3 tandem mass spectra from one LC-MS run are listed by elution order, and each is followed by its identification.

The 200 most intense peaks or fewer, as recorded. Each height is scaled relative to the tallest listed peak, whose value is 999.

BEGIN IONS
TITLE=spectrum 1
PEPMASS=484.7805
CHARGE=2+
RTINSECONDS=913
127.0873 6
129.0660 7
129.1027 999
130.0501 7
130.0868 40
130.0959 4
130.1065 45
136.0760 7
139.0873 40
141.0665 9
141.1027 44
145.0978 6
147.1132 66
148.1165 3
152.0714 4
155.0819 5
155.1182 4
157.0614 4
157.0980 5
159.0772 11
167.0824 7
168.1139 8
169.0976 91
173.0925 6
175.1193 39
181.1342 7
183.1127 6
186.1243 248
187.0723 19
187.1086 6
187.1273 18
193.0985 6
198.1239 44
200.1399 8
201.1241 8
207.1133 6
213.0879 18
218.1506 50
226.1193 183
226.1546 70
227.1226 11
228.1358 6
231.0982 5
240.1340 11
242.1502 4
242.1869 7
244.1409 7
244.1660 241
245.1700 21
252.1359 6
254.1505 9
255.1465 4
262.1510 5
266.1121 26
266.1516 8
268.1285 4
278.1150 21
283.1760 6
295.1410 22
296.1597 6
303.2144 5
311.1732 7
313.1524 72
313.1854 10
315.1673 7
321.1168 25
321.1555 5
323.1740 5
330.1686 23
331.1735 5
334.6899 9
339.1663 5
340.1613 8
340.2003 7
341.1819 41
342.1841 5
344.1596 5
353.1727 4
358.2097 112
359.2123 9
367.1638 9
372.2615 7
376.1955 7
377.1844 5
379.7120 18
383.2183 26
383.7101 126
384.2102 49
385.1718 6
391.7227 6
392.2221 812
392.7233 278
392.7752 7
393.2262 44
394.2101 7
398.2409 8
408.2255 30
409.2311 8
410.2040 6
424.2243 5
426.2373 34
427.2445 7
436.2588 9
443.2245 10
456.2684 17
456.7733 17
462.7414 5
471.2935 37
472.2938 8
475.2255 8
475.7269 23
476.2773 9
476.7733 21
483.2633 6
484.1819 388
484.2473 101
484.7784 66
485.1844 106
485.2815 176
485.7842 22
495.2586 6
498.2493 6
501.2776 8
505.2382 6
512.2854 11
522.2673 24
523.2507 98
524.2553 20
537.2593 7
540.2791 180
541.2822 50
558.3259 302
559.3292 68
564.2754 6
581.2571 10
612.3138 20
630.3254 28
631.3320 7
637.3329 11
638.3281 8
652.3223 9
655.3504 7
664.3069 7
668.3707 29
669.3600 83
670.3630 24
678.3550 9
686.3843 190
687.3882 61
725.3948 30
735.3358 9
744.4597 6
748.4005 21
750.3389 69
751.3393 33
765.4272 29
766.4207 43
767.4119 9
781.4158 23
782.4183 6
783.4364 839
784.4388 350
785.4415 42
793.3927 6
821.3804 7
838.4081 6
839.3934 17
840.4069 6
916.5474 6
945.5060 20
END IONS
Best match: GKPQSLNPK, firm, 99%
PTMs: none | Molecular formula: C42H73N13O13 | Mass error: +1.4 ppm | Bond coverage: 8 of 8 | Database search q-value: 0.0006 | Cleavage: one end was not made by the enzyme | Order taken from the database: none
Assigned peaks:
129.1027 y1-H2O
130.0868 y1-NH3
147.1132 y1
148.1165 y1 isotope
168.1139 b2-H2O
169.0976 b2-NH3
183.1127 int SL-H2O
186.1243 b2
187.1273 b2 isotope
198.1239 int PQ-CO
200.1399 int LN-CO
201.1241 int SL
226.1193 int PQ
226.1546 y2-H2O
227.1226 int PQ isotope
228.1358 int LN
244.1660 y2
245.1700 y2 isotope
266.1516 b3-NH3
283.1760 b3
295.1410 int PQS-H2O
313.1524 int PQS
315.1673 int SLN
334.6899 y6-H2O 2+
340.2003 y3-H2O
341.1819 y3-NH3
342.1841 y3-NH3 isotope
358.2097 y3
359.2123 y3 isotope
383.2183 y7-H2O 2+
383.7101 y7-NH3 2+
384.2102 y7-NH3 2+ isotope
392.2221 y7 2+
392.7233 y7 2+ isotope
393.2262 y7 2+ 2nd isotope
394.2101 b4-NH3
426.2373 int PQSL
427.2445 int PQSL isotope
443.2245 int QSLN
456.2684 y8 2+
456.7733 y8 2+ isotope
471.2935 y4
472.2938 y4 isotope
484.7784 prec 2+
540.2791 int PQSLN
541.2822 int PQSLN isotope
558.3259 y5
559.3292 y5 isotope
637.3329 int PQSLNP
668.3707 y6-H2O
669.3600 y6-NH3
670.3630 y6-NH3 isotope
686.3843 y6
687.3882 y6 isotope
725.3948 b7
765.4272 y7-H2O
783.4364 y7
784.4388 y7 isotope
785.4415 y7 2nd isotope

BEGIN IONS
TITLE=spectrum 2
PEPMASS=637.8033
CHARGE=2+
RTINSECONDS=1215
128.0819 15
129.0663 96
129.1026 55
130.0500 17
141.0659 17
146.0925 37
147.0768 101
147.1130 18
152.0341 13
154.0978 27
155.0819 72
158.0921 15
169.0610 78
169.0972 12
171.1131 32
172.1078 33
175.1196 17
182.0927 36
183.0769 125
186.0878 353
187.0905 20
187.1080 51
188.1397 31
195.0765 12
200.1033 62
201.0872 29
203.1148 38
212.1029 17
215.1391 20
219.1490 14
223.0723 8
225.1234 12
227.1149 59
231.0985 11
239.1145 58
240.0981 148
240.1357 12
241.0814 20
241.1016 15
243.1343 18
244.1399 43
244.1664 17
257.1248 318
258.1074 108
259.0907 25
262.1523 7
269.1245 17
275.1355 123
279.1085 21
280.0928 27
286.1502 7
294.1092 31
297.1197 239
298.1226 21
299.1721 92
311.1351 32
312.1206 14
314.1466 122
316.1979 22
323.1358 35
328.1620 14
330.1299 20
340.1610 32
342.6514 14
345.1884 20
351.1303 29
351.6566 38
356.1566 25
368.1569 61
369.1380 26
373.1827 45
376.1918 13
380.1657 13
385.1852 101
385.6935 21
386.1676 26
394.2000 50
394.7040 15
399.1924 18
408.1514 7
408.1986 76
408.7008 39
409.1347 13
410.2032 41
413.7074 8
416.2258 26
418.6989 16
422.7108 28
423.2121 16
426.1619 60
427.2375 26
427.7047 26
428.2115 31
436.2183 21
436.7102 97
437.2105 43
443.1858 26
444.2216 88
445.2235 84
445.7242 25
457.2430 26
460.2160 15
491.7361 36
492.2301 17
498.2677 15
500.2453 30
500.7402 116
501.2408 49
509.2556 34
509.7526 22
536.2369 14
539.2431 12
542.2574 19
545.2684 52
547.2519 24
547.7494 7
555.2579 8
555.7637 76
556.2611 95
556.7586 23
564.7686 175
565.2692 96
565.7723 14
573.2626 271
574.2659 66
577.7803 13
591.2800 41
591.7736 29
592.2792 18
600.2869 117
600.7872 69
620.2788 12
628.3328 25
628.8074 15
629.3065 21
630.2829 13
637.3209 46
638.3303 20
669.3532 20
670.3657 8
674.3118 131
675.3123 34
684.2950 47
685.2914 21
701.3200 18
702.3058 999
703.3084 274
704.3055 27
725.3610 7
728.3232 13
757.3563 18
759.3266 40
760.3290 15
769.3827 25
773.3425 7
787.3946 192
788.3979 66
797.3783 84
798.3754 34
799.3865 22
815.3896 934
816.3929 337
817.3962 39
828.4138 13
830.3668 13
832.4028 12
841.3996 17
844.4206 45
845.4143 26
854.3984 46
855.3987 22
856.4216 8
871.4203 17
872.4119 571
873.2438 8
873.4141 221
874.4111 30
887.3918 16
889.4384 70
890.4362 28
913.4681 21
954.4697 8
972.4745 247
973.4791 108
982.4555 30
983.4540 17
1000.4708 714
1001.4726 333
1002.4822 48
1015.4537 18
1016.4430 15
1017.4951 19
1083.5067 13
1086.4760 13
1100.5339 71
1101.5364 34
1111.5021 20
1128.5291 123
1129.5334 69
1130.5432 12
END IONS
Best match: SREAEELGQQAG, firm, 99%
PTMs: none | Molecular formula: C50H83N17O22 | Mass error: +1.7 ppm | Bond coverage: 10 of 11 | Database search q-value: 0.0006 | Cleavage: one end was not made by the enzyme | Order taken from the database: S1-R2
Assigned peaks:
129.0663 y2-H2O
147.0768 y2
158.0921 int GQ-CO
171.1131 int LG
172.1078 int QA-CO
183.0769 int EA-H2O
186.0878 int GQ
187.0905 int GQ isotope
200.1033 int QA
201.0872 int EA
215.1391 int EL-CO
225.1234 int EL-H2O
227.1149 b2-NH3
231.0985 int EE-CO
241.0814 int EE-H2O
243.1343 int EL
244.1399 b2
257.1248 y3-H2O
258.1074 y3-NH3
259.0907 int EE
275.1355 y3
286.1502 int RE
299.1721 int LGQ
312.1206 int EAE-H2O
314.1466 int GQQ
328.1620 int QQA
330.1299 int EAE
342.6514 b6-H2O 2+
345.1884 a3
351.6566 b6 2+
356.1566 b3-NH3
373.1827 b3
385.1852 y4-H2O
386.1676 y4-NH3
399.1924 b7-H2O 2+
408.1986 b7 2+
408.7008 b7 2+ isotope
416.2258 a4
427.7047 b8-H2O 2+
428.2115 int ELGQ
436.7102 b8 2+
437.2105 b8 2+ isotope
443.1858 y5-NH3
444.2216 b4
460.2160 y5
491.7361 b9-H2O 2+
492.2301 b9-NH3 2+
500.7402 b9 2+
501.2408 b9 2+ isotope
545.2684 a5
555.2579 b5-H2O
555.7637 b10-H2O 2+
556.2611 b10-H2O 2+ isotope
556.7586 b10-H2O 2+ 2nd isotope
564.7686 b10 2+
565.2692 b10 2+ isotope
565.7723 b10 2+ 2nd isotope
573.2626 b5
574.2659 b5 isotope
591.2800 b11-H2O 2+
591.7736 b11-NH3 2+
592.2792 b11-NH3 2+ isotope
600.2869 b11 2+
600.7872 b11 2+ isotope
674.3118 a6
675.3123 a6 isotope
684.2950 b6-H2O
702.3058 b6
703.3084 b6 isotope
704.3055 b6 2nd isotope
787.3946 a7
788.3979 a7 isotope
797.3783 b7-H2O
798.3754 b7-H2O isotope
815.3896 b7
816.3929 b7 isotope
817.3962 b7 2nd isotope
844.4206 a8
854.3984 b8-H2O
855.3987 b8-H2O isotope
872.4119 b8
873.4141 b8 isotope
874.4111 b8 2nd isotope
972.4745 a9
973.4791 a9 isotope
982.4555 b9-H2O
983.4540 b9-H2O isotope
1000.4708 b9
1001.4726 b9 isotope
1002.4822 b9 2nd isotope
1100.5339 a10
1101.5364 a10 isotope
1111.5021 b10-NH3
1128.5291 b10
1129.5334 b10 isotope
1130.5432 b10 2nd isotope

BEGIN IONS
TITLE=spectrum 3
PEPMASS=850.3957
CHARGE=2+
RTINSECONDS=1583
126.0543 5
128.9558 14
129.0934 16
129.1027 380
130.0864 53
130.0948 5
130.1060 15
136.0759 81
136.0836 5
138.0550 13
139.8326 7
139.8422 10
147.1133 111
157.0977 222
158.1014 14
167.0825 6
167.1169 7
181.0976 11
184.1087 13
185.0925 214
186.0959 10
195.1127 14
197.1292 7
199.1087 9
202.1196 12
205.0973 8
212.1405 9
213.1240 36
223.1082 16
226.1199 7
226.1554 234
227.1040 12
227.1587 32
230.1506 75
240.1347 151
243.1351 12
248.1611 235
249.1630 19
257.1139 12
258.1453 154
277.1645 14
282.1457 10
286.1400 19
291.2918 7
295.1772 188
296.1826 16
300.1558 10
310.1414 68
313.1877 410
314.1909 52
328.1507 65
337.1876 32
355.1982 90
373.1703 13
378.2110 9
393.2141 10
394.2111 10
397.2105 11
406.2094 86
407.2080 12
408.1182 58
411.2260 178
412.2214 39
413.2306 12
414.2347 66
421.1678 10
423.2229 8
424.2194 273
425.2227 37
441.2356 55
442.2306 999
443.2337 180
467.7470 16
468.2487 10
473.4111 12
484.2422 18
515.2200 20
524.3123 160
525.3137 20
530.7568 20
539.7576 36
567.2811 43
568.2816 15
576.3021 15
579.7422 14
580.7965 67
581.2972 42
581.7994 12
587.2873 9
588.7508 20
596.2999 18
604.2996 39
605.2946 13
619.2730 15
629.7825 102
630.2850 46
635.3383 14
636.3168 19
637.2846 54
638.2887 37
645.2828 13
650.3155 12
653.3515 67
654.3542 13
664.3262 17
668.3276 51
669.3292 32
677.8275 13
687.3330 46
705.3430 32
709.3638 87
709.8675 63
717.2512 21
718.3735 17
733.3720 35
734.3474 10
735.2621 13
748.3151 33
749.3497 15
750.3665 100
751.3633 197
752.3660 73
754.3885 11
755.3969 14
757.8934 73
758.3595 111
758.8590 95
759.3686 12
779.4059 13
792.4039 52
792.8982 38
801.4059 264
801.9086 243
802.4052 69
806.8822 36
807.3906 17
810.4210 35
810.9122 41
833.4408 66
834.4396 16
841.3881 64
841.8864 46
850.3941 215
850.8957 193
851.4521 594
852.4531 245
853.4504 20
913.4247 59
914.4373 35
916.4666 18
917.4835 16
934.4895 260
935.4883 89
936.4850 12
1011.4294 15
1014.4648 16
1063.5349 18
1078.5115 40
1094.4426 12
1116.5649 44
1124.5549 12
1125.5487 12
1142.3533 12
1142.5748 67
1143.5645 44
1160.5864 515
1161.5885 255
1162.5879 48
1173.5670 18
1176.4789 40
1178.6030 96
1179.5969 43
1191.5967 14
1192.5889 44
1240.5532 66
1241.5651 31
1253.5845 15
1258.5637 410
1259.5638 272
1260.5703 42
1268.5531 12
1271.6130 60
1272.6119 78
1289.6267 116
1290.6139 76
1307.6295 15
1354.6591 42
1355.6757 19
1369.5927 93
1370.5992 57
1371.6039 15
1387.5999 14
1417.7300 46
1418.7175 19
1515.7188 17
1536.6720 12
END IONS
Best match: SPKEPET(ph)PTELYTK, good, 85% / SPKEPETPT(ph)ELYTK, speculative, 10%
The site of the modification is ambiguous.
PTMs: phosphorylation on T7 | Molecular formula: C72H115N16O29P | Mass error: +0.9 ppm | Bond coverage: 10 of 13 | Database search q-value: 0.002 | Order taken from the database: P5-E6, T7-T9
Assigned peaks for the first candidate:
129.1027 y1-H2O
130.0864 y1-NH3
130.1060 y1-H2O isotope
136.0759 imm Y
147.1133 y1
157.0977 a2
158.1014 a2 isotope
167.0825 b2-H2O
181.0976 int PT-H2O
185.0925 b2
186.0959 b2 isotope
199.1087 int PT
226.1554 int PK
227.1040 int EP
227.1587 int PK isotope
230.1506 y2-H2O
240.1347 int KE-H2O
243.1351 int EL
248.1611 y2
249.1630 y2 isotope
258.1453 int KE
295.1772 b3-H2O
296.1826 b3-H2O isotope
310.1414 int PTE-H2O
313.1877 b3
314.1909 b3 isotope
328.1507 int PTE
337.1876 int PKE-H2O
355.1982 int PKE
393.2141 y3-H2O
408.1182 int PET(ph)
411.2260 y3
414.2347 a4
424.2194 b4-H2O
425.2227 b4-H2O isotope
441.2356 int PTEL
442.2306 b4
443.2337 b4 isotope
467.7470 y8-H3PO4 2+
468.2487 y8-H3PO4 2+ isotope
484.2422 int KEPE
515.2200 b9-H2O 2+
524.3123 y4
525.3137 y4 isotope
539.7576 b10-H3PO4 2+
579.7422 b10-H2O 2+
580.7965 y10-H3PO4 2+
581.2972 int PKEPE
588.7508 b10 2+
596.2999 b11-H3PO4 2+
604.2996 int PTELY
629.7825 y10 2+
630.2850 y10 2+ isotope
635.3383 y5-H2O
645.2828 b11 2+
650.3155 b6-H2O
653.3515 y5
654.3542 y5 isotope
668.3276 b6
669.3292 b6 isotope
677.8275 b12-H3PO4 2+
705.3430 int PTELYT
709.3638 y12-H3PO4 2+
709.8675 y12-H3PO4 2+ isotope
735.2621 int PET(ph)PTE
749.3497 y12-H2O 2+
751.3633 b7-H3PO4
752.3660 b7-H3PO4 isotope
757.8934 y13-H3PO4 2+
758.3595 y12 2+
758.8590 y12 2+ isotope
801.4059 prec-H3PO4 2+
801.9086 prec-H3PO4 2+ isotope
802.4052 prec-H3PO4 2+ 2nd isotope
806.8822 y13 2+
807.3906 y13 2+ isotope
833.4408 y7-H2O
834.4396 y7-H2O isotope
841.3881 prec-H2O 2+
841.8864 prec-H2O 2+ isotope
850.3941 prec 2+
850.8957 prec 2+ isotope
934.4895 y8-H3PO4
935.4883 y8-H3PO4 isotope
936.4850 y8-H3PO4 2nd isotope
1014.4648 y8-H2O
1063.5349 y9-H3PO4
1078.5115 b10-H3PO4
1160.5864 y10-H3PO4
1161.5885 y10-H3PO4 isotope
1162.5879 y10-H3PO4 2nd isotope
1176.4789 b10
1191.5967 b11-H3PO4
1240.5532 y10-H2O
1241.5651 y10-H2O isotope
1258.5637 y10
1259.5638 y10 isotope
1260.5703 y10 2nd isotope
1289.6267 y11-H3PO4
1354.6591 b12-H3PO4
1369.5927 y11-H2O
1370.5992 y11-H2O isotope
1371.6039 y11-H2O 2nd isotope
1387.5999 y11
1417.7300 y12-H3PO4

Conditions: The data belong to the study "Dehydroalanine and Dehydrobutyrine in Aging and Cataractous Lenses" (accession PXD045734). This sample is of Homo sapiens origin. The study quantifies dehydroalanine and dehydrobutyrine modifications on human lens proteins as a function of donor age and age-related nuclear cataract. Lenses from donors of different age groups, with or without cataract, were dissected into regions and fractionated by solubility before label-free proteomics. Lens regions homogenized and split into water-soluble, urea-soluble and urea-insoluble fractions; reduced, alkylated, trypsin-digested, STAGE-tip cleaned; nanoLC C18 90-min gradient, Q Exactive Plus, data-dependent HCD MS/MS. Experimental condition: material: lens fiber cells; extract: urea-insoluble fraction. Protease used: trypsin. Fragmentation was carried out by HCD.